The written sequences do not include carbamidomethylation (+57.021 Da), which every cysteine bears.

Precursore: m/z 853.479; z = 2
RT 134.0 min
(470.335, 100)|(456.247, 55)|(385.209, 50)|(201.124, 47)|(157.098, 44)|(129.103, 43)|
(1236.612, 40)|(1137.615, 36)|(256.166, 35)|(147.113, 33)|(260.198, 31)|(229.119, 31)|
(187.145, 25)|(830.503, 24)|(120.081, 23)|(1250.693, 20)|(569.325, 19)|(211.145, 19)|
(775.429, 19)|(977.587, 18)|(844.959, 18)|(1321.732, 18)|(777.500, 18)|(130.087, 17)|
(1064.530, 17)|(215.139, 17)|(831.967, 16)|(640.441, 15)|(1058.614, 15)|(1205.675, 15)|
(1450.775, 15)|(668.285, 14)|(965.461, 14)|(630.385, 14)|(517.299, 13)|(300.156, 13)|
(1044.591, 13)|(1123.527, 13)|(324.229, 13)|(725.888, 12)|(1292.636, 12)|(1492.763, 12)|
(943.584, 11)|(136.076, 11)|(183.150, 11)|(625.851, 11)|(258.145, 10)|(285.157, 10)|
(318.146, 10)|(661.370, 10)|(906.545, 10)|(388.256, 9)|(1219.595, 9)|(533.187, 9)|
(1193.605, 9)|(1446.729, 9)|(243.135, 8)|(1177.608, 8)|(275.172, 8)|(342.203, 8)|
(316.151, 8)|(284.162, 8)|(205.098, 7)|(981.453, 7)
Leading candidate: (+43.01)-LVEALCAEHGIPLLK (90%)
Elemental formula: C76H128N20O22S | Calculated mass: 1704.9233 Da | Taxon: Nematostella vectensis | Precursor neutral mass: 1704.943 Da | Order taken from the database: P12-L13
Interpreted peaks: 129.103 [a1]; 130.087 [y1-NH3]; 147.113 [y1]; 157.098 [b1]; 183.150 [internal IP-CO]; 201.124 [internal VE-CO]; 211.145 [internal IP]; 229.119 [internal VE]; 256.166 [b2]; 260.198 [y2]; 300.156 [internal VEA]; 324.229 [internal IPL]; 385.209 [b3]; 456.247 [b4]; 470.335 [y4]; 569.325 [b5]; 625.851 [y11^2]; 640.441 [y6]; 661.370 [y12^2]; 725.888 [y13^2]; 775.429 [y14^2]; 777.500 [y7]; 844.959 [precursor-NH3^2]; 906.545 [y8]; 977.587 [y9]; 1123.527 [b10]; 1137.615 [y10]; 1236.612 [b11]; 1250.693 [y11]; 1321.732 [y12]; 1450.775 [y13]

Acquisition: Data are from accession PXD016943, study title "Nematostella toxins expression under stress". This sample is of Nematostella vectensis origin. Conditions of this sample: material: whole polyps (3 females pooled); strain: North Carolina population; treatment: control (20 °C, normal conditions). The peptides come from proteins digested with trypsin. Mass spectrometer Q Exactive, fragmentation HCD.